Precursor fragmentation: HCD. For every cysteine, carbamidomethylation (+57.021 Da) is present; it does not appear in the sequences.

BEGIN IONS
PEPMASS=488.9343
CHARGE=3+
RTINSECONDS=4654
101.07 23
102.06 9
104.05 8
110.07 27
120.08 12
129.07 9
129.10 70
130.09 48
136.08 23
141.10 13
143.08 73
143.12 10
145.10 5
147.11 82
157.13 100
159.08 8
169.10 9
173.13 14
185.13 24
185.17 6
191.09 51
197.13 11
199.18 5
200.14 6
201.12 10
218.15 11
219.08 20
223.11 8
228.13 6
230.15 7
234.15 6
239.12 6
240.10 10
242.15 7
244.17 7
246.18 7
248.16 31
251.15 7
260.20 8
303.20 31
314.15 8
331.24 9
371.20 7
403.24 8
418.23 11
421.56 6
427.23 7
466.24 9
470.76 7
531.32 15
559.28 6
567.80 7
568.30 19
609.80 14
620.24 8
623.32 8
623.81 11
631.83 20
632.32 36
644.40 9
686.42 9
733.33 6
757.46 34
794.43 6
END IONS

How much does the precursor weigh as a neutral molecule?
The calculation (m/z − 1.00728) × 3 returns 1463.781 Da.

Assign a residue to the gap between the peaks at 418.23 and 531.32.
The gap is 113.09, which matches leucine or isoleucine (L/I), residue mass 113.08.

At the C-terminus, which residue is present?
It is lysine (K).

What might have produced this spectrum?
ALQQENHIIDGVK
Match confidence: 0.99
Alternatives: n/a

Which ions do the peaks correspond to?
147.11  y1+
246.18  y2+
303.20  y3+
418.23  y4+
531.32  y5+
644.40  y6+
185.13  b2+
129.10  y1-H2O+
130.09  y1-NH3+
567.80  y10-H2O++
568.30  y10-NH3++
631.83  y11-H2O++
632.32  y11-NH3++
157.13  a2+
101.07  Imm-Q
102.06  Imm-E
110.07  Imm-H